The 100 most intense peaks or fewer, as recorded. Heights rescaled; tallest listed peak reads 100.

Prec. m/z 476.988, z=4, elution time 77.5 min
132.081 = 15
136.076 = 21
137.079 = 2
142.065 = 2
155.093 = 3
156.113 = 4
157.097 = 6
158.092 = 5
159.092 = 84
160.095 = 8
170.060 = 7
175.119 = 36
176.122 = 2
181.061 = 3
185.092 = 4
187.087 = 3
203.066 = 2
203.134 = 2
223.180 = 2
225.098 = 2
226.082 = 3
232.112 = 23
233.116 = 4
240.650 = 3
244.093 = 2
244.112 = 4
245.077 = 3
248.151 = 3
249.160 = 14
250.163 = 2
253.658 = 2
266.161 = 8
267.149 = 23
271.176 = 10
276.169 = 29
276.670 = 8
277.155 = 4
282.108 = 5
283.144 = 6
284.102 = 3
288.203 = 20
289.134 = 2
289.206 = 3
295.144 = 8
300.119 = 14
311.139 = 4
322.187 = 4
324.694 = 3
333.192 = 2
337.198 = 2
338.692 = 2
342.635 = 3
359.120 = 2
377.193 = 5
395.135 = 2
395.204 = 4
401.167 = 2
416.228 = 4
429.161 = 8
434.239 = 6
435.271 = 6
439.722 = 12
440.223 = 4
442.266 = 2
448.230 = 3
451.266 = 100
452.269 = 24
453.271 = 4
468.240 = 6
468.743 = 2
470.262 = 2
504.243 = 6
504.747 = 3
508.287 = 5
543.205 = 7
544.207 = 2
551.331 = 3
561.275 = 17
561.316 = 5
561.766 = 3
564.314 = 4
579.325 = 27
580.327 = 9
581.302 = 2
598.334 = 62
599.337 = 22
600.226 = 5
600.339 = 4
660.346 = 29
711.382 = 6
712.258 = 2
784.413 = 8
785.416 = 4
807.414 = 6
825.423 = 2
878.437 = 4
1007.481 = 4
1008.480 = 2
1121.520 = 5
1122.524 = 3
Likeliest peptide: HKELAPSDENWFYIR
Certainty: 99%
Intensity explained: 70%
Bonds covered: 12 of 14
Stretches of unproven order: H1-K2, S7-D8
Interpreted peaks: [(175.119, "y_1+"), (288.203, "y_2+"), (451.266, "y_3+"), (598.334, "y_4+"), (784.413, "y_5+"), (266.161, "b_2+"), (395.204, "b_3+"), (508.287, "b_4+"), (579.325, "b_5+"), (338.692, "b_6++"), (878.437, "b_8+"), (439.722, "b_8++"), (1007.481, "b_9+"), (504.243, "b_9++"), (1121.520, "b_10+"), (158.092, "y_1-NH3+"), (271.176, "y_2-NH3+"), (434.239, "y_3-NH3+"), (580.327, "y_4-H2O+"), (581.302, "y_4-NH3+"), (248.151, "b_2-H2O+"), (377.193, "b_3-H2O+"), (561.316, "b_5-H2O+"), (551.331, "a_5+"), (157.097, "int. PS-CO"), (185.092, "int. PS"), (203.066, "int. SD"), (226.082, "int. EN-H2O"), (244.093, "int. EN"), (245.077, "int. DE"), (249.160, "int. YI-CO"), (277.155, "int. YI"), (282.108, "int. PSD-H2O"), (283.144, "int. FY-CO"), (300.119, "int. PSD"), (311.139, "int. FY"), (359.120, "int. DEN"), (429.161, "int. PSDE"), (442.266, "int. KELA"), (543.205, "int. PSDEN"), (136.076, "Y immonium"), (159.092, "W immonium"), (137.079, "Y immonium iso1"), (160.095, "W immonium iso1"), (176.122, "y_1+ iso1"), (250.163, "int. YI-CO iso1"), (289.206, "y_2+ iso1"), (440.223, "b_8++ iso1"), (452.269, "y_3+ iso1"), (453.271, "y_3+ iso2"), (504.747, "b_9++ iso1"), (544.207, "int. PSDEN iso1"), (599.337, "y_4+ iso1"), (600.339, "y_4+ iso2"), (785.416, "y_5+ iso1"), (1008.480, "b_9+ iso1"), (1122.524, "b_10+ iso1")]

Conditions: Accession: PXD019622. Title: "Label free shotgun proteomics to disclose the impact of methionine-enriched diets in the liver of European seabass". The sample was taken from Dicentrarchus labrax. Sample details: material: liver; time: 85 days of feeding. Digest: trypsin. Run on Q Exactive.